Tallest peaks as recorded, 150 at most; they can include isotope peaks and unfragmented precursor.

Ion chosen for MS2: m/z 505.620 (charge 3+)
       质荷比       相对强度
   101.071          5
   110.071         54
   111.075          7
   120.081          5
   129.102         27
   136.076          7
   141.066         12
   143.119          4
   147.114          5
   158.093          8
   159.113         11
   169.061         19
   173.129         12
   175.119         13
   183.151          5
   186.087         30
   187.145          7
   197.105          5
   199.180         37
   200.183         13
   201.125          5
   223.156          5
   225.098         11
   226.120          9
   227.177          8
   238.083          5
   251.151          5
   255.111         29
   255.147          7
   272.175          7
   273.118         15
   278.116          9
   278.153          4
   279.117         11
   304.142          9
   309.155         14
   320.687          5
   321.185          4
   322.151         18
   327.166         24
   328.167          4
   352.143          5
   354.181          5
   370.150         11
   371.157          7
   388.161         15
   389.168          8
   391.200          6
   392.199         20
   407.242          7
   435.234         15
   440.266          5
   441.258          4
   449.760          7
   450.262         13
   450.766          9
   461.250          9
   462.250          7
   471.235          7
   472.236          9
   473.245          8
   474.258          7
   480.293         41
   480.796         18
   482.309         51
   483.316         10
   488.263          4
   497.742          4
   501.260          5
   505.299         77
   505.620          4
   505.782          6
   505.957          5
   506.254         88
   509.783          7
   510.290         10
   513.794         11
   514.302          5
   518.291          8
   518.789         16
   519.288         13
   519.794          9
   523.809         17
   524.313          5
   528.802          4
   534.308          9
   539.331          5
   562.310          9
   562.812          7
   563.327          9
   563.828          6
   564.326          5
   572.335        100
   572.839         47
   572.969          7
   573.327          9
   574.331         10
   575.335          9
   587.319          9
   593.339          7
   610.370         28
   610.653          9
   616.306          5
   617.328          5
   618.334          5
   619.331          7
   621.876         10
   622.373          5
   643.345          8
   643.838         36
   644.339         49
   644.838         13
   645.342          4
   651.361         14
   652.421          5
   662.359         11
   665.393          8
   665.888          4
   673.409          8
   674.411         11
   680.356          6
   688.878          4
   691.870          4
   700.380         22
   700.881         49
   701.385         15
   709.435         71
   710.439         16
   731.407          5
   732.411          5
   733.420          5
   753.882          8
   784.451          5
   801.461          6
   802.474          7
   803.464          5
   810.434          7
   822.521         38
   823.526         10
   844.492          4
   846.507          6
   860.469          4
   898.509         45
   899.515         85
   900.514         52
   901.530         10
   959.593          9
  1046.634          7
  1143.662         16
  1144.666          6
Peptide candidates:
* ANSVPSHIVQPLPR	99%
Elemental formula: C67H111N21O19 | Share of listed intensity explained: 36% | Organism: Akkermansia muciniphila | Order not shown by the fragments: A1-N2, P11-L12
What each peak is: 175.119 (y1), 272.175 (y2), 482.309 (y4), 610.370 (y5), 709.435 (y6), 822.521 (y7), 480.293 (y8^2), 523.809 (y9^2), 1143.662 (y10), 572.335 (y10^2), 186.087 (b2), 273.118 (b3), 255.147 (y2-NH3), 593.339 (y5-NH3), 563.327 (y10-H2O^2), 169.061 (b2-NH3), 255.111 (b3-H2O), 354.181 (b4-H2O), 662.359 (b13-NH3^2), 158.093 (a2), 505.620 (precursor^3), 304.142 (internal PSH-H2O), 322.151 (internal PSH), 435.234 (internal PSHI), 101.071 (Q immonium), 110.071 (H immonium), 111.075 (H immonium iso1), 480.796 (y8^2 iso1), 483.316 (y4 iso1), 505.957 (precursor^3 iso1), 524.313 (y9^2 iso1), 563.828 (y10-H2O^2 iso1), 564.326 (y10-H2O^2 iso2), 572.839 (y10^2 iso1), 710.439 (y6 iso1), 823.526 (y7 iso1), 1144.666 (y10 iso1)

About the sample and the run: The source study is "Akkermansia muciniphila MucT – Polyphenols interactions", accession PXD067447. Sample: Akkermansia muciniphila ATCC BAA-835. Conditions of this sample: strain: MucT (ATCC BAA-835); material: cells; medium: basal medium; treatment: vehicle control; time: 12 h. Enzyme: trypsin. Precursors were fragmented using HCD; instrument: Orbitrap Exploris 480.